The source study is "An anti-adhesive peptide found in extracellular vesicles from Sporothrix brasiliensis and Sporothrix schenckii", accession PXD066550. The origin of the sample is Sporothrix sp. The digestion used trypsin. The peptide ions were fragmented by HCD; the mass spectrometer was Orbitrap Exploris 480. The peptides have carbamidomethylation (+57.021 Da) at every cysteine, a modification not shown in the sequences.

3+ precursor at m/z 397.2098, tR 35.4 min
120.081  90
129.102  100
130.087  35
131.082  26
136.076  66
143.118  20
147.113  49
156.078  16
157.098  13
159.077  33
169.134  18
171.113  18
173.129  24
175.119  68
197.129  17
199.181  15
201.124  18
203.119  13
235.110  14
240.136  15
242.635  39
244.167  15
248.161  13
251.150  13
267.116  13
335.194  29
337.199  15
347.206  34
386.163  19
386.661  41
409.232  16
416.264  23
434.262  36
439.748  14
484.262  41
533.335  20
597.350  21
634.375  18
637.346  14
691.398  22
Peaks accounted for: 120.081 = immonium F, 175.119 = y1, 484.262 = y4, 242.635 = y4²⁺, 347.206 = y3, 597.350 = y5, 439.748 = y8-NH3²⁺, 267.116 = a2
Proposed peptide: M(ox)FQAVIHATR (prob. 90%)
Elemental formula: C52H84N16O14S
Monoisotopic mass: 1188.6074 Da
Backbone bonds with an ion: 4 of 9
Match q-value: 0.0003
From protein: alpha-1,2-Mannosidase (SEUCBS140593_009646, A0ABP0CX69)
Order not fixed by the main ion series: M1-V5, A8-T9